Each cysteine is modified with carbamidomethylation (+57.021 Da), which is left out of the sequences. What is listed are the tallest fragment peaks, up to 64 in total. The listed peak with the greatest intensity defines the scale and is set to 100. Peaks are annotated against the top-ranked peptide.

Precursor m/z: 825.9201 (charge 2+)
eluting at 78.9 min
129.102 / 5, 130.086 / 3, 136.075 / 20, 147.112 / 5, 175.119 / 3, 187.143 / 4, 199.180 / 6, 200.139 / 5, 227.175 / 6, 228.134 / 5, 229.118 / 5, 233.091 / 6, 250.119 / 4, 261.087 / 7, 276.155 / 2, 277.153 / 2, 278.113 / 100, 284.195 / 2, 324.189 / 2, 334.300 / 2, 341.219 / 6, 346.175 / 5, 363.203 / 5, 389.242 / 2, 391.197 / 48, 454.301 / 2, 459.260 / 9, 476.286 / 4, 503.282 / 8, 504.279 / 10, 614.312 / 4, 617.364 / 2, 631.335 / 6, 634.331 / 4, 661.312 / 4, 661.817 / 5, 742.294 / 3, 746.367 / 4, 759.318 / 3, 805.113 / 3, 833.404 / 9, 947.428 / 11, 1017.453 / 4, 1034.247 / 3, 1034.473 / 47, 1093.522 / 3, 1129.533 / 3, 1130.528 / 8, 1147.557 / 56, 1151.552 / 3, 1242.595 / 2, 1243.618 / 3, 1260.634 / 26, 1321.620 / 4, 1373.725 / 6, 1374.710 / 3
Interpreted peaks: 129.10 [y1-H2O], 130.09 [y1-NH3], 136.08 [Imm-Y], 147.11 [y1], 199.18 [int II-CO], 200.14 [int NI-CO], 227.18 [int II], 228.13 [int NI], 250.12 [a2], 261.09 [b2-NH3], 276.16 [y2], 278.11 [b2], 341.22 [int NII], 363.20 [a3], 389.24 [y3], 391.20 [b3], 454.30 [int NIIL], 476.29 [a4], 503.28 [y4], 504.28 [b4], 614.31 [y5-NH3], 617.36 [b5], 631.34 [y5], 746.37 [y6], 833.40 [y7], 1017.45 [y9-NH3], 1034.47 [y9], 1147.56 [y10], 1243.62 [y11-NH3], 1260.63 [y11], 1373.73 [y12]
Assignment: YNIILSNSDQNLEK
How sure: 0.99
PTMs: none; Precursor error: -0.3 ppm; Explained intensity: 81%; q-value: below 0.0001; Source protein: Catabolite control protein A (BATR1942_12680, A0ABM5M003); Residues: 92-105; Species: Bacillus atrophaeus; Residues the ladder does not order: Y1-N2, S6-N7

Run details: In terms of species, the sample is from Bacillus atrophaeus ATCC 9372. Sample conditions: strain: ATCC 9372; material: spores; extract: SDS-PAGE single band, trypsin digest. Proteolytic enzyme: trypsin. These spectra were measured on Q Exactive HF.